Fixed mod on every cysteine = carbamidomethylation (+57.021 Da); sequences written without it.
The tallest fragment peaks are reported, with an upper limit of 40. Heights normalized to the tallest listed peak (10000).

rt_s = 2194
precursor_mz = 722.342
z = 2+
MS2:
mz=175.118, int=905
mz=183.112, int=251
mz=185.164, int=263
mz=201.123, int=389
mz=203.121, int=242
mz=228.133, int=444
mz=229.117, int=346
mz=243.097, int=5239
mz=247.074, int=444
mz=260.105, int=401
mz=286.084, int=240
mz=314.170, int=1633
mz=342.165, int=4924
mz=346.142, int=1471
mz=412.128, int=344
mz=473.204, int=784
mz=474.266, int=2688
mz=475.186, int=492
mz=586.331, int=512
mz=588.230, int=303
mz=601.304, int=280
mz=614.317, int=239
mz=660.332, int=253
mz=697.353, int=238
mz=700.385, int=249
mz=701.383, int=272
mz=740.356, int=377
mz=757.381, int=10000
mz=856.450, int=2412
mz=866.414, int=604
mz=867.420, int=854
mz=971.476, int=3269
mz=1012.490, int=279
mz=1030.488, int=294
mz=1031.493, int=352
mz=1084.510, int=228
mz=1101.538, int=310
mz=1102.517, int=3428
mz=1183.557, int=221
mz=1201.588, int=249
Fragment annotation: 175.118 = y1; 474.266 = y4; 660.332 = y6; 757.381 = y7; 856.450 = y8; 971.476 = y9; 1102.517 = y10; 1201.588 = y11; 243.097 = b2; 342.165 = b3; 473.204 = b4; 588.230 = b5; 740.356 = y7-NH3; 1084.510 = y10-H2O; 314.170 = a3; 201.123 = int EV-CO; 229.117 = int EV; 247.074 = int MD; 346.142 = int VMD; 475.186 = int EVMD
Best hit: [+42.0106]-AEVMDVPADGLER
Confidence in the match: near certain, 99%
Modified residues: acetylation on the N-terminus
Elemental formula: C60H98N16O23S
Calculated mass: 1442.6711 Da
Share of listed intensity explained: 85%
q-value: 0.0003
Precursor neutral mass: 1442.669 Da
Residues the ladder does not order: A1-E2, A8-D9, G10-E12

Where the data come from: The specimen is from Nicotiana benthamiana. Experimental condition: material: leaf; treatment: vehicle (DMSO). Digestion enzyme: trypsin. Tandem mass spectra were obtained on Q Exactive by means of HCD fragmentation.